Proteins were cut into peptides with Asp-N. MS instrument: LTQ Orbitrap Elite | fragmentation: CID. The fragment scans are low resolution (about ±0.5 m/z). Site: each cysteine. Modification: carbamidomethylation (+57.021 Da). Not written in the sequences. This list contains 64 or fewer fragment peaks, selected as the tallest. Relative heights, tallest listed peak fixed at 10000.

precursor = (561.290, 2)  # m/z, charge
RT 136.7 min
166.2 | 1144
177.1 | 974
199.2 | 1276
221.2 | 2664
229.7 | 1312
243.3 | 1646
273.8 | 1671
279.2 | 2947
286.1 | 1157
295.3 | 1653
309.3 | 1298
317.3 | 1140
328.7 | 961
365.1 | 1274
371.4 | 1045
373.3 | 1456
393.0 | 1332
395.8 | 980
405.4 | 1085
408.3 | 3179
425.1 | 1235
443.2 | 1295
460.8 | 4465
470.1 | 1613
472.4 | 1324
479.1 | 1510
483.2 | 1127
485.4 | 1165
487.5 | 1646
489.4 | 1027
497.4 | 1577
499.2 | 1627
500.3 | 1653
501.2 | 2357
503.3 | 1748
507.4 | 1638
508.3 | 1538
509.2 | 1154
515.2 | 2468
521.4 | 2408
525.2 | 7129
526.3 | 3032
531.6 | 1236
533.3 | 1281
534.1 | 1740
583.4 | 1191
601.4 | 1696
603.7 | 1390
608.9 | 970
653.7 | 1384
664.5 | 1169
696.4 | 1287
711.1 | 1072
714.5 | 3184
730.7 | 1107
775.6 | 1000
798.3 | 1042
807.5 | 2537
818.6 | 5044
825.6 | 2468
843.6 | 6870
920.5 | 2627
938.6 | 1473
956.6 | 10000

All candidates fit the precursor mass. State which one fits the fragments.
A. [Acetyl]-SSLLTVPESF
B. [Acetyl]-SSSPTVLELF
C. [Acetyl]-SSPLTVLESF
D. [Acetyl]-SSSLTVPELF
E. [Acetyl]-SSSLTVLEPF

Option B. Per candidate, the matched b and y ions number 4 for A, 9 for B, 2 for C, 7 for D and 4 for E.

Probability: 99%
Marked peaks: y1+ = 166.2; b2-H2O+ = 199.2; y2+ = 279.2; b3-H2O+ = 286.1; a4+ = 373.3; y3+ = 408.3; y4+ = 521.4; b6-H2O+ = 583.4; b6+ = 601.4; b7-H2O+ = 696.4; b7+ = 714.5; y7+ = 818.6; b8+ = 843.6; b9-H2O+ = 938.6; b9+ = 956.6